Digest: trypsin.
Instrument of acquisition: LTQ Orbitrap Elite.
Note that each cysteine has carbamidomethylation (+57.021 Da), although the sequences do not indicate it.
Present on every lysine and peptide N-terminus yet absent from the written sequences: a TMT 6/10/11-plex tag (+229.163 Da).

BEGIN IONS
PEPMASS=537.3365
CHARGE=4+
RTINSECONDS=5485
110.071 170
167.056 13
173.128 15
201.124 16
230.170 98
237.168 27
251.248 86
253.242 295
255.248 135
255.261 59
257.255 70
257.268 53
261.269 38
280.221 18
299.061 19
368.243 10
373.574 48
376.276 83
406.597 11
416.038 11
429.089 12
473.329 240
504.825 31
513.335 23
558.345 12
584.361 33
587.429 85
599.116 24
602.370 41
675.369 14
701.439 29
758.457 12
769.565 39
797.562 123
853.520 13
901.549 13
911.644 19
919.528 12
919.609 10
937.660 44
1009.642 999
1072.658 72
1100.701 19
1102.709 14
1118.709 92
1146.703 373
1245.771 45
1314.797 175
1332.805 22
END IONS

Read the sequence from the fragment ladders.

The precursor ion (m/z 537.3365, charge 4+) has a neutral mass of 2145.317 Da.

y ions: C-terminus first, starting mass water plus a proton (19.018):
y1 376.276: +357.258 = K(+229.16)
y2 473.329: +97.053 = P
y3 602.370: +129.041 = E
y4 701.439: +99.069 = V
y6 901.549: +200.110 = a gap, perhaps L/I + S, or T + V
Intact peptide (MH+) less the final y ion: 1244.78 = an unresolved gap

Reading the b ions from the N-terminus, with a proton (1.007) as the start:
b1 587.429: +586.422 = K(+229.16) with the terminal +229.16
b3 797.562: +210.133 = a gap, perhaps L/I + P
b5 1009.642: +212.080 = a gap, perhaps D + P
b6 1146.703: +137.061 = H
b7 1245.771: +99.068 = V
b8 1332.805: +87.034 = S

Across the two ladders, b 1332.805 to the complement of y 701.439: 113.09 = L/I

Together the steps give K<210.133><212.080>HVSLVEPK, with each open stretch written as its mass. Each L may be isoleucine.

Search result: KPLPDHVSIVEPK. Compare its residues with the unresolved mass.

210.133: PL, 210.137 by calculation
212.080: PD, 212.080 by calculation
Peptide mass: 2145.313 Da (calculated).

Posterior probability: 99%
Annotated peaks:
ion	m/z
b5	1009.642
b6	1146.703
y2	473.329
b8-18	1314.797
imm(H)	110.071
b3	797.562
cleaved tag	230.170
a6	1118.709
b1	587.429
y1	376.276
b7	1245.771
y3	602.370
a3	769.565
y3-18	584.361
y4	701.439
y2^2+	237.168
b8	1332.805
internal SI	201.124
internal SI-28	173.128
y6	901.549